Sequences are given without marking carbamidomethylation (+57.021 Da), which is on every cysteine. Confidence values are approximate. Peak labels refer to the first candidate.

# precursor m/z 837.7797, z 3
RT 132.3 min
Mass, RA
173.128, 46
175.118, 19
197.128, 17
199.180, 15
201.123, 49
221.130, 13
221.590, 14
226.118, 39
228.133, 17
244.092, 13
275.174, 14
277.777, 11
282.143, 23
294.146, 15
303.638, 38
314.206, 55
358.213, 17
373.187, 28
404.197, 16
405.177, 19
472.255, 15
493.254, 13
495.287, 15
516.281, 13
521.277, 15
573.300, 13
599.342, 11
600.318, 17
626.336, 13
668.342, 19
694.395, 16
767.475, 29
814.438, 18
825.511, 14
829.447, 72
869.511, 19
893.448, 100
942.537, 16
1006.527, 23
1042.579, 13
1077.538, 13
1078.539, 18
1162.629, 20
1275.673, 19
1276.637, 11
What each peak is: y7 = 893.448, y7-64 = 829.447, b3 = 314.206, b2 = 201.123, a2 = 173.128, internal-PQ = 226.118, internal-PQF = 373.187, y8 = 1006.527, y10 = 1162.629, y5 = 668.342, y3-17 = 405.177, b9 = 814.438, internal-VQ = 228.133, internal-LLM = 358.213, y8-64 = 942.537, y4 = 521.277, y2 = 294.146, internal-PQFV = 472.255, b7-18 = 626.336, b6 = 573.300, b5 = 516.281
Ranking:
#1 SLLMAGAVASSTFLGVIPQFVQM(+15.99)K | 90%
Modifications: oxidation on M23
Elemental formula: C114H187N27O32S2
Bond coverage: 11 of 23
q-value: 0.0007
Protein's organism: Homo sapiens
Neutral mass: 2510.317 Da
Stretches of unproven order: S1-L2, M4-A5, A7-A9, S10-L14, G15-V16, P18-Q19, V21-Q22, M23-K24

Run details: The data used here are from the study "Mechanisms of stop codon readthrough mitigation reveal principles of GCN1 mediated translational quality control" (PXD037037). The study's record names Caenorhabditis elegans and Homo sapiens. Digestion protease: trypsin. The instrument was Q Exactive HF, and the fragmentation method was HCD.